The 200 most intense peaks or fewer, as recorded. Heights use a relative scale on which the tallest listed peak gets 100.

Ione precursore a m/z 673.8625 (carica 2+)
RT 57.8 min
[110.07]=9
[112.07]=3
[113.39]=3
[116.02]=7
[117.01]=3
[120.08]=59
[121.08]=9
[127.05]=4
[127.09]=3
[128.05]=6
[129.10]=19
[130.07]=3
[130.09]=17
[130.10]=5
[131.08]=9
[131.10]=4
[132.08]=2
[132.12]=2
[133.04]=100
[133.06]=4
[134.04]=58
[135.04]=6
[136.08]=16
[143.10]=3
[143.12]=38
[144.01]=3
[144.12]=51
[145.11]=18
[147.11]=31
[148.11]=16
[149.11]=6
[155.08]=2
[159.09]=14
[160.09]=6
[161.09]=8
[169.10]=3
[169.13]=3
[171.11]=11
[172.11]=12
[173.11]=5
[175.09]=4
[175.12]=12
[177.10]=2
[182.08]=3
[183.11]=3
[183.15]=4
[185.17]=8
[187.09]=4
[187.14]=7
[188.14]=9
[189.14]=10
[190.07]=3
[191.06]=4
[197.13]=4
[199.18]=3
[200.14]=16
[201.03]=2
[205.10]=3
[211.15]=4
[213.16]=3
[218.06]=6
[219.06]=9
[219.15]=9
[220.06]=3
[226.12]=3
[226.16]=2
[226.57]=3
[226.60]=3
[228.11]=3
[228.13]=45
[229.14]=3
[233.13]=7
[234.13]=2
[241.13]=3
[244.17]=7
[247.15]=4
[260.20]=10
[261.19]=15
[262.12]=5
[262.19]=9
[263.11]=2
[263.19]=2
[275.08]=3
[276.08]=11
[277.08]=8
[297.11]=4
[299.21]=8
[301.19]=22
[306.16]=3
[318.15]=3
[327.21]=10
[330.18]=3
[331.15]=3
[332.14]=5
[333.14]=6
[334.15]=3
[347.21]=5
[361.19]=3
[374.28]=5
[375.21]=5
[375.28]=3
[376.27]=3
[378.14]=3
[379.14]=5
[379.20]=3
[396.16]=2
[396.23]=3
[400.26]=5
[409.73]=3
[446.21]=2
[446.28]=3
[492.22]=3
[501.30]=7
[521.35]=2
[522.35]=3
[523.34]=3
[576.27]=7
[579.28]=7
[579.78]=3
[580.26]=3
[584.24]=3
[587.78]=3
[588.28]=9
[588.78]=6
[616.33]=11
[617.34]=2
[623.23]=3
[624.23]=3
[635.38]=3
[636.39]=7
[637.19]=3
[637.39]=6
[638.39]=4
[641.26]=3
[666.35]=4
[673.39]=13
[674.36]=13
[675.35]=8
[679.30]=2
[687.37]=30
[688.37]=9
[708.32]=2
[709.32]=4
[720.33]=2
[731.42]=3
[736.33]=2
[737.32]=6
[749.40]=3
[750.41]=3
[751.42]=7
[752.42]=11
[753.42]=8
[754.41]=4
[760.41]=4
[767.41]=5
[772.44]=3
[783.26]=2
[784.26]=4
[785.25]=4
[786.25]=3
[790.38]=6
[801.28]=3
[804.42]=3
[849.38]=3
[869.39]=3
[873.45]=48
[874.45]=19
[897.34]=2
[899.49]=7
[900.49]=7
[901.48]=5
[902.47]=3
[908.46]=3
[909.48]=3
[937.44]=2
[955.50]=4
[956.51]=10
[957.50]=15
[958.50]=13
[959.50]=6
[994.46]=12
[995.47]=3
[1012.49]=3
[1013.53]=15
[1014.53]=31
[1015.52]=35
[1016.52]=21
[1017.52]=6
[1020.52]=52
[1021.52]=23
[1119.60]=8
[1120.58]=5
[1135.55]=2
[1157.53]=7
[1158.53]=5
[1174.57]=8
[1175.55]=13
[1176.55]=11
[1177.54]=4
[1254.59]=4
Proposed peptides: {"GGIVFWADTVGPK": "99%"}
Mods: none
Formula: C64H95N15O17
Theoretical neutral mass: 1345.7030 Da
Precursor error: +5.5 ppm
Intensity explained: 28%
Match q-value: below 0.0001
Observed mass: 1345.710 Da
Order not fixed by the main ion series: G1-I3
Explained peaks:
- 120.08: F immonium
- 1020.52: y9+
- 873.45: y8+
- 228.13: b3+
- 147.11: y1+
- 687.37: y7+
- 1021.52: y9+ iso1
- 301.19: y3+
- 129.10: y1-H2O+
- 874.45: y8+ iso1
- 130.09: y1-NH3+
- 200.14: a3+
- 159.09: W immonium
- 616.33: y6+
- 327.21: b4+
- 688.37: y7+ iso1
- 299.21: a4+
- 1119.60: y10+
- 501.30: y5+
- 244.17: y2+
- 400.26: y4+
- 229.14: b3+ iso1
- 226.16: y2-H2O+

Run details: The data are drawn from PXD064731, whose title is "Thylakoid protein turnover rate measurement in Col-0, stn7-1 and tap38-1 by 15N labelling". Organism of origin: Arabidopsis thaliana. Sample conditions: strain: Col-0; genotype: wild type; treatment: 15N metabolic labelling. Proteolysis was carried out with trypsin. Instrument: Orbitrap Exploris 240; fragmentation: HCD.